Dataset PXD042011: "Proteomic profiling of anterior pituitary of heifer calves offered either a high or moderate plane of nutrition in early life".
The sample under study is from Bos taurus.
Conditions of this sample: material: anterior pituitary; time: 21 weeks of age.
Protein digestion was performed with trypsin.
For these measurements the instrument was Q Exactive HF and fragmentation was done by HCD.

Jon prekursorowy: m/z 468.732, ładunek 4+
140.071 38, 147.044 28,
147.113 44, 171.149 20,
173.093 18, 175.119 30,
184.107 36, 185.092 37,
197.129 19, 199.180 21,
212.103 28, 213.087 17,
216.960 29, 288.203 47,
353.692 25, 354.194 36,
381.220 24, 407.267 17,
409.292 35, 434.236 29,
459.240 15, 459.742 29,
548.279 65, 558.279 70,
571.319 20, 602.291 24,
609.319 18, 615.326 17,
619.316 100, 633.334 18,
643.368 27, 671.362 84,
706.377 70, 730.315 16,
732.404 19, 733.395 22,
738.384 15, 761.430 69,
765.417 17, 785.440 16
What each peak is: 761.430 (y6); 147.113 (y1); 381.220 (y6^2)
Best match: YQRENSDFAPFRVDK
Assignment confidence: uncertain, 60%
Other possibilities: anything else [uncertain, 40%]
Neutral mass: 1870.899 Da